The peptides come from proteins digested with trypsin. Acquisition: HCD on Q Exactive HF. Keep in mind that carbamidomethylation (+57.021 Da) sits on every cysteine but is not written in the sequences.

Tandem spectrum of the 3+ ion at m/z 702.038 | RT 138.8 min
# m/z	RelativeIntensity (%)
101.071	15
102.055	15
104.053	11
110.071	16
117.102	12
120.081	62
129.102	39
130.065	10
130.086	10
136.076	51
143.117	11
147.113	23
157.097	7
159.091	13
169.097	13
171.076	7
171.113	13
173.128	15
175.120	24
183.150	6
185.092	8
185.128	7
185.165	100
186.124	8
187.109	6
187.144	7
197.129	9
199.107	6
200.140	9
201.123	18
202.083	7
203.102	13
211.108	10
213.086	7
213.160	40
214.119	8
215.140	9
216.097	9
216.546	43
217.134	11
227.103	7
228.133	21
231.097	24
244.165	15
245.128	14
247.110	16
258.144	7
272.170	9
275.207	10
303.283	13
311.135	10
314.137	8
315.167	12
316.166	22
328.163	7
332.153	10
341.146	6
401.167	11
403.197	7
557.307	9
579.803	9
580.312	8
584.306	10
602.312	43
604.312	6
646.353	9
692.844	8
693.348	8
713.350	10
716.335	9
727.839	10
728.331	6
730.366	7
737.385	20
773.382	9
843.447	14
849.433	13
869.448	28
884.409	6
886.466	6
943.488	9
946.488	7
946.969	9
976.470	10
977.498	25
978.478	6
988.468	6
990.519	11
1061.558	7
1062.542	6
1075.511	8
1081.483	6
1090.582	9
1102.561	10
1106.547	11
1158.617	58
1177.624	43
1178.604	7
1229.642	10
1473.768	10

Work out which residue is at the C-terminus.
K, that is, lysine.

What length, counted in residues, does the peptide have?
Peptide length = 19 residues.

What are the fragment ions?
mz,ion
147.113,y1 +K
275.207,y2 +K
602.312,y5 +PDD
730.366,y6 +Q
843.447,y7 +L
990.519,y8 +F
1061.558,y9 +A
1158.617,y10 +P
579.803,y10++
1229.642,y11 +A
1473.768,y13 +PF
737.385,y13++
213.160,b2 +IV
946.488,b9
129.102,y1-H2O
130.086,y1-NH3
187.109,y3-NH3++
584.306,y5-H2O
713.350,y6-NH3
185.165,a2
316.166,int(PFA)
341.146,int(QPD)
403.197,int(SPFA)
557.307,int(PAFLQ)
101.071,imm. Q
102.055,imm. E
120.081,imm. F

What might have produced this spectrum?
IVTETSPFAPAFLQPDDKK (confidence 0.99)

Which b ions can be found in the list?
b2 and b9.

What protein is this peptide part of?
Microtubule-associated protein 2 (MAP2, P11137), residues 333 to 351.